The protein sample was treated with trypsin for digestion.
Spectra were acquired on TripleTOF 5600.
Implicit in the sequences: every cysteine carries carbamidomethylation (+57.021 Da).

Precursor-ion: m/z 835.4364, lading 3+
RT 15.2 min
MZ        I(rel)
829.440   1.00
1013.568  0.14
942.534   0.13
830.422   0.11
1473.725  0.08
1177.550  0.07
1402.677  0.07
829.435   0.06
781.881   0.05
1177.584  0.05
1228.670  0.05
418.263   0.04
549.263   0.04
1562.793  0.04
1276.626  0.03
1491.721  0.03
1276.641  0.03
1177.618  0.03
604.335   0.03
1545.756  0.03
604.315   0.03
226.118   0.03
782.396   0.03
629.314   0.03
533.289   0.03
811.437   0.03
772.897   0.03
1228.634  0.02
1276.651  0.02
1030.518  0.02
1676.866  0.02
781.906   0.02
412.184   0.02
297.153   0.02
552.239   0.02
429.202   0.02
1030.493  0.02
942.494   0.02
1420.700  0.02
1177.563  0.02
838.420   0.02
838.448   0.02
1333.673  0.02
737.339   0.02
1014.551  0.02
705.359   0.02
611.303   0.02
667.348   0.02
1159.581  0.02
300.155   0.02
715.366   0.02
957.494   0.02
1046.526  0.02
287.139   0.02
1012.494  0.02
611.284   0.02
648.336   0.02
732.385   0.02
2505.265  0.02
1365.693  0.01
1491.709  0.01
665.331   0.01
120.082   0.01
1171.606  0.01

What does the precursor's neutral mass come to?
With 1.00728 as the proton mass, (m/z − 1.00728) × 3 = 2503.287 Da.

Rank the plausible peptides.
ADLESIKADSFVGSAAIPQADGTLK (0.99)

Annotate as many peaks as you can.
imm. F 120.082
int PQ 226.118
b3 300.155
int PQAD 412.184
y4 418.263
b4 429.202
y5 533.289
y6 604.335
b6-H2O 611.303
b6 629.314
b13++ 667.348
y7-NH3 715.366
y7 732.385
b16-H2O++ 772.897
b16++ 781.881
y8-H2O 811.437
precursor-H2O+++ 829.435
y8 829.440
y17-NH3++ 830.422
b17++ 838.420
y9 942.534
b10-H2O 1012.494
y10 1013.568
b10 1030.493
b11-H2O 1159.581
b11 1177.584
y13 1228.670
b12 1276.641
b13 1333.673
b14-H2O 1402.677
b14 1420.700
b15-H2O 1473.725
b15 1491.721
b16-NH3 1545.756
b16 1562.793
y17 1676.866